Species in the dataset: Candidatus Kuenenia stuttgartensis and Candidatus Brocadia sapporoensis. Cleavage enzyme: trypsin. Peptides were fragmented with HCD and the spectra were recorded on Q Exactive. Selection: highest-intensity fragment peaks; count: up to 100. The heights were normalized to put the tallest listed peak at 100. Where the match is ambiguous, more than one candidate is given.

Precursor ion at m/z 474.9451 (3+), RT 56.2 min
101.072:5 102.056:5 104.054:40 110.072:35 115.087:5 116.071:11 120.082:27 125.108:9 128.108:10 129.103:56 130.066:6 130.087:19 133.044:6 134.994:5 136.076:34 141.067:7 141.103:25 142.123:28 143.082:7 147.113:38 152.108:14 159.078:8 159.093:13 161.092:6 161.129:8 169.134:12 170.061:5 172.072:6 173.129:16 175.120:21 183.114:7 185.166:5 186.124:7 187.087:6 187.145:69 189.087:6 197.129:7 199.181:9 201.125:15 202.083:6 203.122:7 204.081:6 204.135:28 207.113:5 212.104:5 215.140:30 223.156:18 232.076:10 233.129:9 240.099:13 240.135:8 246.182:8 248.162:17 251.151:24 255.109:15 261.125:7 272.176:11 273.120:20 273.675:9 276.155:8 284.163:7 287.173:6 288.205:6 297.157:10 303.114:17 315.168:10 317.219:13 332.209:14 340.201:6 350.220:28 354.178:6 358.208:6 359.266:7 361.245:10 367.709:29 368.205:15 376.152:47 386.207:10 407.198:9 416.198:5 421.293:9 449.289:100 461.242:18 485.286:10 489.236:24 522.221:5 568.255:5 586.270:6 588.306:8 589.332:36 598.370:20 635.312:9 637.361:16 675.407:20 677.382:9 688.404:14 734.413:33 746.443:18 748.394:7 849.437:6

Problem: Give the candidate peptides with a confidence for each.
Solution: HIVVPMAGGSLITK
Probability: 0.99

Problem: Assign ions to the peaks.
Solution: 104.05: imm M; 110.07: imm H; 116.07: y2-NH3++; 129.10: y1-H2O; 130.09: y1-NH3; 147.11: y1; 202.08: int GGS; 223.16: a2; 248.16: y2; 251.15: b2; 272.18: y5-H2O++; 273.12: int AGGS; 273.68: b5++; 315.17: int GGSL; 332.21: b3-H2O; 350.22: b3; 361.25: y3; 421.29: a4; 449.29: b4; 675.41: y7; 677.38: b6; 746.44: y8

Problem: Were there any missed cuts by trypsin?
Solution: None.